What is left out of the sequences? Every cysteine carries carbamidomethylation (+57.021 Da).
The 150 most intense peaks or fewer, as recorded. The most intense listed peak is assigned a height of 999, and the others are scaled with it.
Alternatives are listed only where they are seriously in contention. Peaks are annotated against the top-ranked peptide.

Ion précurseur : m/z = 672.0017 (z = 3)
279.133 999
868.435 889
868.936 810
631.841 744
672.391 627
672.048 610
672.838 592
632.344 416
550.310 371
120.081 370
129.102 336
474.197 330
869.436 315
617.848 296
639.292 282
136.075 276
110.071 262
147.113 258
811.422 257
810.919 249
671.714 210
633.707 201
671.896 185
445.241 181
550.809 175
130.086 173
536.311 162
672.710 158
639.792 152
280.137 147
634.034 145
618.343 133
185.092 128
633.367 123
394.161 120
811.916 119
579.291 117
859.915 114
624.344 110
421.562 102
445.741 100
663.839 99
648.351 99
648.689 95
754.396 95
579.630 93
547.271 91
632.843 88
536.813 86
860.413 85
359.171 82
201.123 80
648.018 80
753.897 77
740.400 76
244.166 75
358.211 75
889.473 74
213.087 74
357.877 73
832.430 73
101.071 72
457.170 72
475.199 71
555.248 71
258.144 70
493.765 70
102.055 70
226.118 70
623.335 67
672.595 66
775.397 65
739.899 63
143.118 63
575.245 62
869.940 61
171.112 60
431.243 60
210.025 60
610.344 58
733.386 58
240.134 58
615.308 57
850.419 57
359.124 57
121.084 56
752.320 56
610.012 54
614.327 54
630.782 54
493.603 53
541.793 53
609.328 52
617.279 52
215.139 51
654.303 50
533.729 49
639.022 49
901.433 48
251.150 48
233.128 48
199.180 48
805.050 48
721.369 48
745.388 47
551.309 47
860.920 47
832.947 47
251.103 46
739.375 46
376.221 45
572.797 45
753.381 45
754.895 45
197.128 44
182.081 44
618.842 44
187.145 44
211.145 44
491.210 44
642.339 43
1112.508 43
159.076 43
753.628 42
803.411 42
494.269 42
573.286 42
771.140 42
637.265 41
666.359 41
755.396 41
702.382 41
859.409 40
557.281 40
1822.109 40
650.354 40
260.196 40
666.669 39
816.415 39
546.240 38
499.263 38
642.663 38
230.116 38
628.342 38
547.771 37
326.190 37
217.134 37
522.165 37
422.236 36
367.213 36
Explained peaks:
- y1+ +Y, 182.081
- y2+ +P, 279.133
- y3+ +D, 394.161
- y6+ +PFN, 752.320
- b8+, 889.473
- b8++, 445.241
- b9++ +P, 493.765
- b10++ +L, 550.310
- b11++ +Y, 631.841
- b13++ +PF, 753.897
- b14++ +N, 810.919
- b15++ +D, 868.435
- y5-H2O+, 637.265
- b2-NH3++, 120.081
- b10-NH3++, 541.793
- b11-NH3++, 623.335
- b13-NH3++, 745.388
- b15-NH3++, 859.915
- internal DP-CO, 185.092
- internal VP, 197.128
- internal PL, 211.145
- internal DP, 213.087
- internal PFN, 359.171
- internal PFND, 474.197
- imm(H), 110.071
- imm(Y), 136.075
- y2+ 13C, 280.137
- b8++ 13C, 445.741
- internal PFND 13C, 475.199
- b9++ 13C, 494.269
- b10++ 13C, 550.809
- b10++ 13C2, 551.309
- b11++ 13C, 632.344
- b11++ 13C2, 632.843
- b13++ 13C, 754.396
- b13++ 13C2, 754.895
- b13++ 13C3, 755.396
- b14++ 13C, 811.422
- b14++ 13C2, 811.916
- b15-NH3++ 13C, 860.413
- b15-NH3++ 13C2, 860.920
- b15++ 13C, 868.936
- b15++ 13C2, 869.436
- b15++ 13C3, 869.940
First choice: RVPRDAGHPLYPFNDPY
Chance of being right: 0.99
PTMs: none; Theoretical neutral mass: 2012.9857 Da; Mass error: -1.2 ppm; Explained intensity: 48%; Organism: Homo sapiens

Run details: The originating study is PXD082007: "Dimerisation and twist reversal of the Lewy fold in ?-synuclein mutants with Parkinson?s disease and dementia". Organism(s): Homo sapiens. Sample conditions: material: brain; extract: sarkosyl-insoluble fraction; clinical group: Parkinson's disease; method: label-free LC-MS/MS, Q Exactive Plus. Digestion of the proteins employed trypsin. Fragmentation: HCD.